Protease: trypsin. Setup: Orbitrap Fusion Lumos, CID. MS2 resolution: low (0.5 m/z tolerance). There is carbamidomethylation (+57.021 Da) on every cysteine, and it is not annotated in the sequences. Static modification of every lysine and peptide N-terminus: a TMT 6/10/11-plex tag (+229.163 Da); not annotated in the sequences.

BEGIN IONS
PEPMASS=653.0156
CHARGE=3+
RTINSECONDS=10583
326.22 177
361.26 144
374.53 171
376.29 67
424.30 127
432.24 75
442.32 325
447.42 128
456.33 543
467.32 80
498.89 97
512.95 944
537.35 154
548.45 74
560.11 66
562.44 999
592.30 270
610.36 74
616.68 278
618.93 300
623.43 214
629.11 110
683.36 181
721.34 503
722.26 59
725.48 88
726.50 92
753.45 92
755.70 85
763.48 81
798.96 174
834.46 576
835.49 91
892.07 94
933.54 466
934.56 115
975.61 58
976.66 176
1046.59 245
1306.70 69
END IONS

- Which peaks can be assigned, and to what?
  {"326.22": "b4^2+", "361.26": "y2", "424.30": "b2", "432.24": "y3", "456.33": "b6^2+", "467.32": "y7^2+", "512.95": "b7^2+", "537.35": "b3", "562.44": "b8^2+", "592.30": "y4", "618.93": "b9^2+", "623.43": "a4", "683.36": "b10^2+", "721.34": "y5", "722.26": "y5 M+1", "763.48": "b11^2+", "798.96": "b12^2+", "834.46": "y6", "835.49": "y6 M+1", "892.07": "b13^2+", "933.54": "y7", "934.56": "y7 M+1", "1046.59": "y8", "1306.70": "y10"}

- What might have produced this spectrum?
  * GHINPYLVLECAWR (prob. 0.99)

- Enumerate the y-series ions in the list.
  y2, y3, y4, y5, y6, y7, y8 and y10.

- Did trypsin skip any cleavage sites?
  No missed cleavages.